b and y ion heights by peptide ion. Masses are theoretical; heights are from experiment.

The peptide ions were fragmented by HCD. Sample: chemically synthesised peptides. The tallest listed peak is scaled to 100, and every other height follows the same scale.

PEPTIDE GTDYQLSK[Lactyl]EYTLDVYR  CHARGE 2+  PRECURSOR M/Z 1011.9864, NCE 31
- 159.076 | 7 [b2]
- 175.119 | 32 [y1]
- 274.103 | 38 [b3]
- 338.182 | 44 [y2]
- 437.167 | 16 [b4]
- 437.251 | 33 [y3]
- 529.761 | 1 [y8^2+]
- 552.278 | 39 [y4]
- 565.225 | 22 [b5]
- 629.285 | 2 [b10^2+]
- 665.362 | 23 [y5]
- 673.335 | 1 [y10^2+]
- 678.309 | 29 [b6]
- 679.809 | 1 [b11^2+]
- 765.341 | 5 [b7]
- 766.409 | 30 [y6]
- 929.473 | 40 [y7]
- 965.457 | 5 [b8]
- 983.476 | 2 [y15^2+]
- 1058.515 | 66 [y8]
- 1094.500 | 1 [b9]
- 1257.563 | 4 [b10]
- 1258.631 | 40 [y9]
- 1345.663 | 100 [y10]
- 1458.747 | 51 [y11]
- 1471.695 | 1 [b12]
- 1586.806 | 16 [y12]
- 1749.869 | 1 [y13]

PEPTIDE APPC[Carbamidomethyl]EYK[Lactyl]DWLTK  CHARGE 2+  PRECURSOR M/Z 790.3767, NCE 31
- 147.113 | 28 [y1]
- 169.097 | 100 [b2]
- 248.160 | 41 [y2]
- 266.150 | 4 [b3]
- 361.245 | 6 [y3]
- 459.705 | 2 [b7^2+]
- 513.269 | 2 [y7^2+]
- 547.324 | 25 [y4]
- 662.351 | 12 [y5]
- 862.467 | 25 [y6]
- 1025.530 | 17 [y7]
- 1154.573 | 14 [y8]
- 1314.604 | 2 [y9]

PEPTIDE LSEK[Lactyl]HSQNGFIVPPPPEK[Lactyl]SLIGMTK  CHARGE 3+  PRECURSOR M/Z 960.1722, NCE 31
- 147.113 | 12 [y1]
- 190.104 | 1 [y3^2+]
- 201.123 | 4 [b2]
- 248.160 | 14 [y2]
- 330.166 | 5 [b3]
- 436.222 | 10 [y4]
- 527.252 | 7 [b9^2+]
- 549.307 | 7 [y5]
- 588.321 | 10 [y10^2+]
- 600.786 | 22 [b10^2+]
- 636.847 | 54 [y11^2+]
- 657.328 | 5 [b11^2+]
- 667.341 | 11 [b5]
- 685.373 | 52 [y12^2+]
- 733.900 | 100 [y13^2+]
- 749.423 | 2 [y7]
- 754.373 | 2 [b6]
- 755.388 | 3 [b13^2+]
- 803.915 | 1 [b14^2+]
- 882.432 | 11 [b7]
- 949.539 | 5 [y8]
- 996.474 | 12 [b8]
- 1053.496 | 6 [b9]
- 1175.117 | 3 [y21^2+]
- 1175.634 | 6 [y10]
- 1200.564 | 12 [b10]
- 1272.687 | 21 [y11]
- 1313.648 | 9 [b11]
- 1369.740 | 16 [y12]
- 1412.717 | 35 [b12]
- 1466.792 | 37 [y13]
- 1565.861 | 4 [y14]

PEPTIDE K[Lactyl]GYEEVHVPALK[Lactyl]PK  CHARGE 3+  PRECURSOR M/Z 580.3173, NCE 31
- 147.113 | 7 [y1]
- 244.166 | 26 [y2]
- 258.145 | 12 [b2]
- 363.231 | 18 [y6^2+]
- 389.685 | 2 [b6^2+]
- 412.766 | 1 [y7^2+]
- 421.208 | 11 [b3]
- 444.282 | 10 [y3]
- 458.214 | 76 [b7^2+]
- 481.295 | 4 [y8^2+]
- 507.748 | 9 [b8^2+]
- 550.251 | 8 [b4]
- 557.366 | 4 [y4]
- 591.793 | 4 [b10^2+]
- 595.351 | 3 [y10^2+]
- 628.403 | 3 [y5]
- 659.872 | 6 [y11^2+]
- 679.293 | 8 [b5]
- 725.456 | 100 [y6]
- 741.404 | 7 [y12^2+]
- 769.914 | 12 [y13^2+]
- 778.362 | 25 [b6]
- 824.524 | 10 [y7]
- 915.421 | 8 [b7]
- 961.583 | 2 [y8]
- 1014.489 | 4 [b8]
- 1060.651 | 1 [y9]

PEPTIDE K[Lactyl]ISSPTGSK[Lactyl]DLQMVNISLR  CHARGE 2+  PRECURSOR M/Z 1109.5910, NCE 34
- 175.119 | 48 [y1]
- 288.203 | 16 [y2]
- 314.207 | 90 [b2]
- 375.235 | 88 [y3]
- 401.239 | 60 [b3]
- 488.271 | 14 [b4]
- 488.319 | 31 [y4]
- 585.324 | 11 [b5]
- 602.362 | 98 [y5]
- 701.430 | 50 [y6]
- 830.425 | 4 [b8]
- 832.471 | 83 [y7]
- 865.959 | 32 [y15^2+]
- 960.530 | 70 [y8]
- 1073.614 | 87 [y9]
- 1188.641 | 80 [y10]
- 1388.757 | 39 [y11]
- 1475.789 | 34 [y12]
- 1532.810 | 71 [y13]
- 1616.820 | 8 [b14]
- 1633.858 | 27 [y14]
- 1730.911 | 100 [y15]
- 1817.943 | 22 [y16]
- 1904.975 | 51 [y17]

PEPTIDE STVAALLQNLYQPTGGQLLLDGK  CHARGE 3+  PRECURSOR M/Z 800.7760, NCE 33
- 147.113 | 24 [y1]
- 189.087 | 15 [b2]
- 204.134 | 31 [y2]
- 288.155 | 18 [b3]
- 430.230 | 24 [b5]
- 432.245 | 21 [y4]
- 549.811 | 25 [y11^2+]
- 843.493 | 24 [y8]
- 900.515 | 23 [y9]
- 1001.563 | 19 [y10]
- 1098.615 | 100 [y11]

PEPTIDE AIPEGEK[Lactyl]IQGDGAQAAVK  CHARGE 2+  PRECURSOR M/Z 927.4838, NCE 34
- 147.113 | 28 [y1]
- 185.128 | 7 [b2]
- 246.181 | 21 [y2]
- 317.218 | 20 [y3]
- 388.255 | 25 [y4]
- 516.314 | 12 [y5]
- 644.373 | 41 [y7]
- 759.400 | 10 [y8]
- 797.404 | 9 [b7]
- 816.421 | 85 [y9]
- 835.423 | 100 [y16^2+]
- 854.431 | 27 [b17^2+]
- 910.488 | 9 [b8]
- 944.480 | 59 [y10]
- 1057.564 | 66 [y11]
- 1257.680 | 35 [y12]
- 1386.722 | 6 [y13]
- 1443.744 | 38 [y14]
- 1572.786 | 11 [y15]
- 1669.839 | 21 [y16]